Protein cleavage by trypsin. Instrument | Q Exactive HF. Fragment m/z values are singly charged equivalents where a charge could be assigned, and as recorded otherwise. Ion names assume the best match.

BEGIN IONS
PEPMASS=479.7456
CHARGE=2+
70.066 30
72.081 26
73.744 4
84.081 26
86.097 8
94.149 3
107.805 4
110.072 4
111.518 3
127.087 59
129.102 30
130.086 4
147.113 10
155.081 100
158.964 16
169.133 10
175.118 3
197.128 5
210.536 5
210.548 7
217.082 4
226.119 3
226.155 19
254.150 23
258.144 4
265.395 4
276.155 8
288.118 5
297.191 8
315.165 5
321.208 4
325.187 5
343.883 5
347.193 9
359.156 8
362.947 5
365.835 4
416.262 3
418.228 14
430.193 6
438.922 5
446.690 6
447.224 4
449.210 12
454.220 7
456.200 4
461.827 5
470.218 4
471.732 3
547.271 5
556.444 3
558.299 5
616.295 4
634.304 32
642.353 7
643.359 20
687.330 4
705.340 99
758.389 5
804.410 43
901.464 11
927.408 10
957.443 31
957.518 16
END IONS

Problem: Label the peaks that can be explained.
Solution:
imm. P: 70.066
imm. V: 72.081
imm. K-NH3: 84.081
a2: 127.087
y1-H2O: 129.102
y1-NH3: 130.086
y1: 147.113
b2: 155.081
internal-PV-CO: 169.133
internal-PV: 197.128
internal-SE: 217.082
a3: 226.155
b3: 254.150
y2-H2O: 258.144
y2: 276.155
internal-ASE: 288.118
a4: 297.191
b4: 325.187
y3: 347.193
internal-ASEA: 359.156
y4: 418.228
y5: 547.271
y6-H2O: 616.295
y6: 634.304
y7-H2O: 687.330
y7: 705.340
y8: 804.410
y9: 901.464

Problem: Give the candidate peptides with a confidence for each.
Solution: GPVASEAAEK
Probability correct: 99%
Other possibilities: -

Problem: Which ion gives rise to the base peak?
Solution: Ion: b2. m/z: 155.081. Corresponds to the first 2 residues (GP), charge 1+.

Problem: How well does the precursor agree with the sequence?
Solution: Theoretical m/z = 479.7456, thus error = -0.1 ppm.